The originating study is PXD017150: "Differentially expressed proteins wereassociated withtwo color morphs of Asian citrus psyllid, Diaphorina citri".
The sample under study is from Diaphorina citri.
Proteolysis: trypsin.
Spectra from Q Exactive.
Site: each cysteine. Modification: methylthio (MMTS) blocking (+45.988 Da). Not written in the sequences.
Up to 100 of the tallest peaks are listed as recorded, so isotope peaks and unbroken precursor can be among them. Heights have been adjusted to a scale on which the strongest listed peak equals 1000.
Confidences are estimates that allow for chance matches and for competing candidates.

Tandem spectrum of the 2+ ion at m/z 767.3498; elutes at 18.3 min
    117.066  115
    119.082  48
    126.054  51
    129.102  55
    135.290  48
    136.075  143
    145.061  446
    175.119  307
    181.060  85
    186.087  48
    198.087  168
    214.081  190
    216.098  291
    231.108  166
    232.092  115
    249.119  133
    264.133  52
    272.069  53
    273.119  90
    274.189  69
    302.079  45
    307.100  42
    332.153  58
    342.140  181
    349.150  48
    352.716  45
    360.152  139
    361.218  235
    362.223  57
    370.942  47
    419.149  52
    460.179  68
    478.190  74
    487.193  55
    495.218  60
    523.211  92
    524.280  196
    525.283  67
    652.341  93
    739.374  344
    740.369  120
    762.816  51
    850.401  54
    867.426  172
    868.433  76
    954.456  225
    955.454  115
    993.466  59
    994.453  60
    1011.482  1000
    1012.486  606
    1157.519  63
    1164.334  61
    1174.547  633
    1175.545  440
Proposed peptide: SGSQYGSQSQYSVR
Assignment confidence: almost certain, 99%
Calculated mass: 1532.6855 Da; Error: -0.3 ppm; Share of listed intensity explained: 83%; Bonds covered: 12 of 13; Residues the ladder does not order: S1-G2
Peaks accounted for:
mz,ion
117.066,a2
136.075,Imm-Y
145.061,b2
175.119,y1
198.087,int(SQ-H2O)
214.081,b3-H2O
216.098,int(SQ)
232.092,b3
273.119,int(GSQ)
274.189,y2
342.140,b4-H2O
349.150,int(QYG)
360.152,b4
361.218,y3
362.223,y3 13C
495.218,a5
523.211,b5
524.280,y4
525.283,y4 13C
652.341,y5
739.374,y6
850.401,y7-NH3
867.426,y7
868.433,y7 13C
954.456,y8
955.454,y8 13C
993.466,y9-H2O
994.453,y9-NH3
1011.482,y9
1012.486,y9 13C
1157.519,y10-NH3
1174.547,y10
1175.545,y10 13C